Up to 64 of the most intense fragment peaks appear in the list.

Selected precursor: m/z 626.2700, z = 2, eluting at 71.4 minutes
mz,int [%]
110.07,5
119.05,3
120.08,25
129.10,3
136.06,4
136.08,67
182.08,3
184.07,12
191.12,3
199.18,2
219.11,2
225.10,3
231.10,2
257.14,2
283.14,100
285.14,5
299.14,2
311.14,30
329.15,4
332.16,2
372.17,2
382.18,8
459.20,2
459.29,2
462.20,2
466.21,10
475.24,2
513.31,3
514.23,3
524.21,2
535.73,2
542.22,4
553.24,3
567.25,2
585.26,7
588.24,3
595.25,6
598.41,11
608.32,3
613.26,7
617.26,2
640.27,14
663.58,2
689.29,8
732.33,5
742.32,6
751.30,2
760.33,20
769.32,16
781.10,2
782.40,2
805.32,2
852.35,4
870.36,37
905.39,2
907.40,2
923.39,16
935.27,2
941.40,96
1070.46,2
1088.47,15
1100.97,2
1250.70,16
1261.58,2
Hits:
* YFATESSHFY | very strong
PTMs: none | Theoretical neutral mass: 1250.5244 Da | Share of listed intensity explained: 76% | Bonds covered: 9 of 9 | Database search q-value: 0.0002 | From protein: Dual specificity protein phosphatase 16 (DUSP16, Q9BY84) | Organism: Homo sapiens | Order taken from the database: none
Ions assigned: {"y1": 182.08, "y2": 329.15, "y3": 466.21, "y4": 553.24, "y5": 640.27, "y6": 769.32, "y7": 870.36, "y8": 941.40, "y9": 1088.47, "b2": 311.14, "b3": 382.18, "b8": 923.39, "b8(2+)": 462.20, "b9": 1070.46, "b9(2+)": 535.73, "y6-H2O": 751.30, "y7-H2O": 852.35, "a2": 283.14, "precursor-H2O(2+)": 617.26, "int FA-CO": 191.12, "int FA": 219.11, "int SH": 225.10, "int TE": 231.10, "int HF-CO": 257.14, "int HF": 285.14, "int SHF": 372.17, "int SSHF": 459.20, "imm H": 110.07, "imm F": 120.08, "imm Y": 136.08}

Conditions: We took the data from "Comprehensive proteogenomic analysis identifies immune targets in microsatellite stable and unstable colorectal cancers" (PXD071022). The sample was sourced from Homo sapiens. Conditions of this sample: material: primary tumor tissue (colon); clinical group: colorectal adenocarcinoma; extract: HLA class I peptides (W6/32 immunoprecipitation). Enzyme: none (no digestion step). Run on Orbitrap Ascend.